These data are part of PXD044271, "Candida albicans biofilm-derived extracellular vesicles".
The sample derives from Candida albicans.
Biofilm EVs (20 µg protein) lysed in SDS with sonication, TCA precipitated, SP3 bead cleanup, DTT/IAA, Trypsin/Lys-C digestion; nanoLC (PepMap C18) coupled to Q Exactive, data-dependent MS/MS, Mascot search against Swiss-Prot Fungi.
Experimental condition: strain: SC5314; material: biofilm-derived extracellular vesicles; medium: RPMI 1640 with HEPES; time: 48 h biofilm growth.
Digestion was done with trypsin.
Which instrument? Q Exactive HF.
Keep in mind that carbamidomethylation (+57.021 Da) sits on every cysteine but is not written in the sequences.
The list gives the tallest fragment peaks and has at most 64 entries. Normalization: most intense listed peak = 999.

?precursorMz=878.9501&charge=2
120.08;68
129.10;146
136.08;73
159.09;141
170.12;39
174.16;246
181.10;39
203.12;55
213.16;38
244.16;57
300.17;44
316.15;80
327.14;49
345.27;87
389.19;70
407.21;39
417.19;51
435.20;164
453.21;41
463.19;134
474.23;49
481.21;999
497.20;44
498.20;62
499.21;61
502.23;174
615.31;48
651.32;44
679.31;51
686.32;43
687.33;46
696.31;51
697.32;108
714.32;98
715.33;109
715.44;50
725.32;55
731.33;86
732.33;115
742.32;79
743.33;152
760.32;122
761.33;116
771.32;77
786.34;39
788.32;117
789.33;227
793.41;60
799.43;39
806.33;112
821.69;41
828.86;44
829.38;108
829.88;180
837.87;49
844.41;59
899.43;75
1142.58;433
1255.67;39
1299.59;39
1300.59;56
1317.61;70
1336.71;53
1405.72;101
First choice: SDLWIPDSNVICIPK
Confidence: 60%
Ions assigned: 129.10 [y1-18], 159.09 [immonium W], 244.16 [y2], 316.15 [b3], 474.23 [a4], 502.23 [b4], 615.31 [b5], 1142.58 [y10], 1255.67 [y11]